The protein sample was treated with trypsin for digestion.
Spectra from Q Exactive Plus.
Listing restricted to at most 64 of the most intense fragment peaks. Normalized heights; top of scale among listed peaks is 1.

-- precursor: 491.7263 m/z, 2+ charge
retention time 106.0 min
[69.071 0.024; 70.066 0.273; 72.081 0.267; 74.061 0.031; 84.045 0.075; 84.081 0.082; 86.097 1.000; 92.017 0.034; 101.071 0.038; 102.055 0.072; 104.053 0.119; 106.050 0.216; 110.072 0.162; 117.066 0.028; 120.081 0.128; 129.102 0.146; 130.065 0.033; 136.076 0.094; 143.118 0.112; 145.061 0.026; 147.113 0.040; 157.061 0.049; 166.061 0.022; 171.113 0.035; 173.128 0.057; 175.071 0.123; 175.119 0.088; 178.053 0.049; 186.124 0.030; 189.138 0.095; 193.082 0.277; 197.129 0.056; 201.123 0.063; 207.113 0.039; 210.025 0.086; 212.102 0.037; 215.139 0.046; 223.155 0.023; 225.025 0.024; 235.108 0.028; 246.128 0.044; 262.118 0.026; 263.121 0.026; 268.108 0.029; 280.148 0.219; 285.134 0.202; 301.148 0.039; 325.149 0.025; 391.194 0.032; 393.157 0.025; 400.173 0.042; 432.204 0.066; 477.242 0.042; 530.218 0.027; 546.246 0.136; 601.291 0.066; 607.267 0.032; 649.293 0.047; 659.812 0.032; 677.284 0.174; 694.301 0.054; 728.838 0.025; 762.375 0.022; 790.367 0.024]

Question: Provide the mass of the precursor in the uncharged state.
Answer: A neutral mass of 981.438 Da follows from (m/z − 1.00728) × 2.

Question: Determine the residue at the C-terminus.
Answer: S, serine.

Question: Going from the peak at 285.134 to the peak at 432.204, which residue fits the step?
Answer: The step is 147.070; phenylalanine (F) has residue mass 147.068 and matches it.

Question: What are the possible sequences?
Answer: FHFNMISS (confidence 99%)

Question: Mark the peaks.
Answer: 106.050 is y1, 193.082 is y2, 285.134 is b2, 432.204 is b3, 546.246 is b4, 677.284 is b5, 790.367 is b6, 175.071 is y2-H2O, 649.293 is a5, 762.375 is a6, 173.128 is int IS-CO, 201.123 is int IS, 262.118 is int FN, 393.157 is int FNM, 530.218 is int HFNM, 86.097 is imm(L/I), 104.053 is imm(M), 110.072 is imm(H), 120.081 is imm(F)

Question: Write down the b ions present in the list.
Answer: b2, b3, b4, b5 and b6.

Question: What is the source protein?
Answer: Pre-mRNA cleavage factor Im 25 kDa subunit 2 (CFIS2, Q8GXS3), residues 193 to 200 (shared; other genes: 2).